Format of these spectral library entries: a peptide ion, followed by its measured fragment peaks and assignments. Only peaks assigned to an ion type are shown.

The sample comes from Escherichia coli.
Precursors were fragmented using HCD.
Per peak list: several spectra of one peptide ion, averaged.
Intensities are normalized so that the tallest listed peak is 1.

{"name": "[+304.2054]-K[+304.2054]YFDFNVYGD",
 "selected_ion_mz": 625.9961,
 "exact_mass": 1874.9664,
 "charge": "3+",
 "mz_array": [134.046,136.076,173.056,191.067,193.098,221.093,235.109,263.103,305.211,354.132,369.259,450.791,524.327,581.840,655.374,712.396],
 "intensity_array": [0.243,1.000,0.047,0.151,0.036,0.083,0.031,0.029,0.072,0.040,0.159,0.109,0.059,0.404,0.113,0.470],
 "ann": ["y1","Imm-Y","y2-18","y2","int. YG-28","int. YG","int. FD-28","int. FD","tag ion","y3","b1(2+)","b2(2+)","b3(2+)","b4(2+)","b5(2+)","b6(2+)"]}
P(correct): 99%

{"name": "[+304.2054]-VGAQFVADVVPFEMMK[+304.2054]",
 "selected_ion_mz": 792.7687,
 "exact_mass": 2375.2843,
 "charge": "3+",
 "mz_array": [101.072,102.056,104.054,286.138,305.212,374.174,404.283,451.319,461.306,532.341,582.362,660.403,713.404,807.472,842.449,906.544,1086.571,1092.608,1191.679],
 "intensity_array": [0.262,0.286,0.183,0.175,0.399,0.294,0.422,1.000,0.227,0.268,0.268,0.829,0.238,0.766,0.200,0.207,0.545,0.756,0.186],
 "ann": ["Imm-Q","Imm-E","Imm-M","int. VAD","tag ion","int. PFE","b1","y1","b2","b3","y2","b4","y3","b5","y4","b6","y6","b8","b9"]}
P(correct): 99%

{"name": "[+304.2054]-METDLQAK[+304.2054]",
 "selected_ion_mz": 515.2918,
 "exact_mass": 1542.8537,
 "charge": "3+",
 "mz_array": [101.072,102.056,104.054,201.125,217.083,229.120,242.152,305.212,408.259,436.254,451.319,522.357,537.301,565.297,633.390,648.334,650.419,666.345,763.365,781.373,894.458],
 "intensity_array": [0.272,0.130,0.108,0.105,0.094,0.037,0.051,0.199,0.061,0.443,0.492,0.526,0.057,0.283,0.173,0.060,0.074,0.066,0.058,1.000,0.092],
 "ann": ["Imm-Q","Imm-E","Imm-M","int. DL-28","int. TD","int. DL","int. LQ","tag ion","a1","b1","y1","y2","a2","b2","y3-17","b3-18","y3","b3","b4-18","b4","b5"]}
P(correct): 99%